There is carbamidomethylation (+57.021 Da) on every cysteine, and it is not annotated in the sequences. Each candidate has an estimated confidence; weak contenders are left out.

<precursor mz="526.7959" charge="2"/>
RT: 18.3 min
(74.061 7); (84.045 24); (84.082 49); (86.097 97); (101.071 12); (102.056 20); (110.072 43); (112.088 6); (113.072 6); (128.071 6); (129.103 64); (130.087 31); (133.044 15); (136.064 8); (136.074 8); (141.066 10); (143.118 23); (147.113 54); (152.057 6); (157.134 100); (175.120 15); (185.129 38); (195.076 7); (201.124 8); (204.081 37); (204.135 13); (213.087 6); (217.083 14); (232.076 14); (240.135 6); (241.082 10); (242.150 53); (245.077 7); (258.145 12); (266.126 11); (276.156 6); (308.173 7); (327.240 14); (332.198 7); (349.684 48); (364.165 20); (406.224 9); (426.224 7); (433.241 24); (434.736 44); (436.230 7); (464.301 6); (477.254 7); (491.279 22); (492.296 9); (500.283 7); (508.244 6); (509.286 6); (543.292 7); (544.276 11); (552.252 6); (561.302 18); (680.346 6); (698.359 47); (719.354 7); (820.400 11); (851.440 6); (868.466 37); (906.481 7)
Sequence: ALGIHQTGQK
Chance of being right: 99%
Mods: none; Calculated monoisotopic mass: 1051.5774 Da; Precursor error: -0.2 ppm; Bonds covered: 7 of 9; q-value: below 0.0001; Protein's organism: Homo sapiens; Observed mass: 1051.577 Da; Residues whose order the peaks leave open: T7-Q9
Peak assignments:
74.061: T immonium
84.045: Q-NH3 immonium
84.082: K-NH3 immonium
86.097: L/I immonium
101.071: Q immonium
110.072: H immonium
129.103: y(1)-H2O
130.087: y(1)-NH3
147.113: y(1)
157.134: a(2)
185.129: b(2)
242.150: b(3)
258.145: y(2)-NH3
266.126: int(HQ)
308.173: int(GIH)
349.684: y(6) 2+
406.224: y(7) 2+
426.224: y(8)-NH3 2+
433.241: y(4)
434.736: y(8) 2+
436.230: int(GIHQ)
464.301: a(5)
491.279: y(9) 2+
492.296: b(5)
543.292: y(5)-H2O
544.276: y(5)-NH3
561.302: y(5)
680.346: y(6)-H2O
698.359: y(6)
851.440: y(8)-NH3
868.466: y(8)
906.481: b(9)

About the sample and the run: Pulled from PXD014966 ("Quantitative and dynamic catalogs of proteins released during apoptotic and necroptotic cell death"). Organism: Homo sapiens. Recorded for this sample: time: 7 h; method: label-free. The proteins had been digested by trypsin. The technique used to fragment the peptides was HCD.